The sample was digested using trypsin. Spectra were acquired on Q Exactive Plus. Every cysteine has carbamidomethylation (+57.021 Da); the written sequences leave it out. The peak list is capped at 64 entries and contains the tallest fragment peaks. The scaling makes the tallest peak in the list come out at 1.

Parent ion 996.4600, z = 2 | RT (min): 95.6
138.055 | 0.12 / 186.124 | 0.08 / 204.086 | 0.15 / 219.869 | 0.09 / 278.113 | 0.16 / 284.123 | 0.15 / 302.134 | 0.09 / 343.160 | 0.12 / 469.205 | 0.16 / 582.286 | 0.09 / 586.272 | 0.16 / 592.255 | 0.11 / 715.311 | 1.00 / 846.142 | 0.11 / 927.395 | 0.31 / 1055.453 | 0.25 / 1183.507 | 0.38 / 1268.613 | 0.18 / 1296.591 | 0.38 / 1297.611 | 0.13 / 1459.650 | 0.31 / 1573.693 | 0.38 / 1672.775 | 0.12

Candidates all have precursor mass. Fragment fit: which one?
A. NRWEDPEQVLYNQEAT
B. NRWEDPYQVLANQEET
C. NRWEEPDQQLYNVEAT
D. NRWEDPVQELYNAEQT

C, sequence NRWEEPDQQLYNVEAT. b and y ion matches: 4 for A, 1 for B, 10 for C and 1 for D.

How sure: 0.99
Identified fragments:
- 278.113: internal-YN
- 302.134: y3-H2O+
- 343.160: internal-NVE
- 469.205: internal-PDQQ
- 582.286: internal-PDQQL
- 586.272: b4+
- 592.255: b9++
- 715.311: b5+
- 927.395: b7+
- 1055.453: b8+
- 1183.507: b9+
- 1296.591: b10+
- 1459.650: b11+
- 1573.693: b12+
- 1672.775: b13+